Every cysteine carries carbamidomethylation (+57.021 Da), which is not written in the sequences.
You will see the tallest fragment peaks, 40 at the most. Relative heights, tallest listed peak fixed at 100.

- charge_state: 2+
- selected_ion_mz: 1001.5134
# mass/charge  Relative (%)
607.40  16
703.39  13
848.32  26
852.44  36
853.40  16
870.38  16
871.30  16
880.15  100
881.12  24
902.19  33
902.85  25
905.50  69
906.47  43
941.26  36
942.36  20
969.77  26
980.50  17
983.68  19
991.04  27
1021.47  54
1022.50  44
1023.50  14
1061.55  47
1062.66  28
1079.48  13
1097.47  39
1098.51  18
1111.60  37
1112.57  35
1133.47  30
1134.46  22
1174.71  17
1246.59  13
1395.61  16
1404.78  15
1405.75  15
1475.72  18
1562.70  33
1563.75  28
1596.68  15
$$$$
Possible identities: {"GGEPVSADDLGVGGALTVLM(+15.99)K": "90%"}
Mods: oxidation on M20; Theoretical neutral mass: 2001.0089 Da; Intensity explained: 53%; Bond coverage: 9 of 20; Protein's organism: Ceratopteris richardii; Precursor neutral mass: 2001.012 Da; Stretches of unproven order: G1-E3, P4-V5, G11-V12, G14-L16, T17-K21
Peak annotations:
y5 607.40
y8 848.32
y18^2+ 880.15
y9 905.50
y9 iso1 906.47
b10 941.26
b10 iso1 942.36
y11 1061.55
y11 iso1 1062.66
b12-18 1079.48
b12 1097.47
b12 iso1 1098.51
y12 1174.71
b16 1395.61
y14 1404.78
y14 iso1 1405.75
y15 1475.72
y16 1562.70
y16 iso1 1563.75

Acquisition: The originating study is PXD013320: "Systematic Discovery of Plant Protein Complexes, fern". Sample species: Ceratopteris richardii. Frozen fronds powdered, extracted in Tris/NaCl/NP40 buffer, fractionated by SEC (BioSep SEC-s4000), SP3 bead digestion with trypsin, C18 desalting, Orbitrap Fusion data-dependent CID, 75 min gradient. Sample details: run type: fraction series; material: frond extract; extract: native extract, size exclusion chromatography. Protein digestion was performed with trypsin. Instrument: Orbitrap Fusion. Fragment masses are of low resolution, good to about 0.5 m/z.